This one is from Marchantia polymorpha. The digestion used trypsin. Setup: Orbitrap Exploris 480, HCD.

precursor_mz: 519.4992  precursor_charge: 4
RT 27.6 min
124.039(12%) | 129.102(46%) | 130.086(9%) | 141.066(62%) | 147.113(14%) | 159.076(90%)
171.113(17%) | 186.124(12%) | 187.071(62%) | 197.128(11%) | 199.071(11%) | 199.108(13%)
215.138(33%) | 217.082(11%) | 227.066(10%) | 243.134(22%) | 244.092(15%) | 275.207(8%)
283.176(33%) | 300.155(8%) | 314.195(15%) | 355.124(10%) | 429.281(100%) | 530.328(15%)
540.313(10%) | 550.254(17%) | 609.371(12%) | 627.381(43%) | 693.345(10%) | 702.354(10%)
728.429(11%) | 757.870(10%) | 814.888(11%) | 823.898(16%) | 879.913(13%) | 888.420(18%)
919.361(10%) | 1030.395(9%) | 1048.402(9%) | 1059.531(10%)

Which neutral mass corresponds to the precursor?
Neutral mass: 2073.968 Da; formula: (m/z − 1.00728) × 4.

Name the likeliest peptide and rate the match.
GEIEDQSEKESDTPTPGKK, confident, 99%

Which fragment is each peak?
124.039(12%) [?] | 129.102(46%) [y1-H2O+] | 130.086(9%) [y1-NH3+] | 141.066(62%) [?] | 147.113(14%) [y1+] | 159.076(90%) [a2+]
171.113(17%) [int(TP-CO)] | 186.124(12%) [int(GK)] | 187.071(62%) [b2+] | 197.128(11%) [?] | 199.071(11%) [int(SE-H2O)] | 199.108(13%) [int(TP)]
215.138(33%) [int(EI-CO)] | 217.082(11%) [int(SE)] | 227.066(10%) [?] | 243.134(22%) [int(EI)] | 244.092(15%) [int(DQ)] | 275.207(8%) [y2+]
283.176(33%) [int(PGK)] | 300.155(8%) [b3+] | 314.195(15%) [y6++] | 355.124(10%) [?] | 429.281(100%) [y4+] | 530.328(15%) [y5+]
540.313(10%) [?] | 550.254(17%) [?] | 609.371(12%) [y6-H2O+] | 627.381(43%) [y6+] | 693.345(10%) [y13-H2O++] | 702.354(10%) [y13++]
728.429(11%) [y7+] | 757.870(10%) [y14-NH3++] | 814.888(11%) [y15-H2O++] | 823.898(16%) [y15++] | 879.913(13%) [?] | 888.420(18%) [y16++]
919.361(10%) [?] | 1030.395(9%) [?] | 1048.402(9%) [?] | 1059.531(10%) [y10+]

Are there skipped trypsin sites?
2 found, after K9 and K18.